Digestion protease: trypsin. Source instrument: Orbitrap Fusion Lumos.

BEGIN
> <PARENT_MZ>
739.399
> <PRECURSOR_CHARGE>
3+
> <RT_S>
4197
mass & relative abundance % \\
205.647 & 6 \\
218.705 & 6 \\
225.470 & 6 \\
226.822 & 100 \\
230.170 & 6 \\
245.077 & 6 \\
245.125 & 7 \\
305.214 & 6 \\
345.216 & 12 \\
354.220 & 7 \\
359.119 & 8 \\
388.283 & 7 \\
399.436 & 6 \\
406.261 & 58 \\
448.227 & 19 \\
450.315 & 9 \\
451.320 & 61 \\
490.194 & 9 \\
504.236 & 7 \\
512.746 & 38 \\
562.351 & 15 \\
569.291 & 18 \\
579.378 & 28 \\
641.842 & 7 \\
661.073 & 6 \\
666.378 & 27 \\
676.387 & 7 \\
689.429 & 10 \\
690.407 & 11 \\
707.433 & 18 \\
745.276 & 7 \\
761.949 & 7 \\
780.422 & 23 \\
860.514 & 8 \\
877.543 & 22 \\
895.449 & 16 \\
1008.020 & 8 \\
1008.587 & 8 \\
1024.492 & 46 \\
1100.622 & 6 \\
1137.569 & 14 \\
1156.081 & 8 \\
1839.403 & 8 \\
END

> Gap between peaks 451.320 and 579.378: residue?
The match is glutamine (Q): gap 128.058, residue mass 128.059.

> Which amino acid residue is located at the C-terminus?
The residue is lysine (K).

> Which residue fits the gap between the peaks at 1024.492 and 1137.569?
It works out to 113.077, which fits leucine or isoleucine (L/I) (residue mass 113.084).

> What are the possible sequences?
(+304.21)-TPYNDELAMGLQQK(+304.21)
How sure: almost certain, 99%

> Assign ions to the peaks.
mz,ion
245.08,internal-DE
305.21,whole tag
354.22,y3++
359.12,internal-NDE
406.26,b1
451.32,y1
490.19,internal-PYND
562.35,y2-NH3
579.38,y2
666.38,b3
689.43,y3-H2O
690.41,y3-NH3
707.43,y3
780.42,b4
860.51,y5-NH3
877.54,y5
895.45,b5
1008.59,y6
1024.49,b6
1137.57,b7

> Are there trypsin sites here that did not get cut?
No.

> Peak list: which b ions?
b1, b3, b4, b5, b6 and b7.

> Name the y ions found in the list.
y1, y2, y3, y5 and y6.

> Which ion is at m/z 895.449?
The signal at m/z 895.449 is annotated b5: the first 5 residues (TPYND), charge 1+.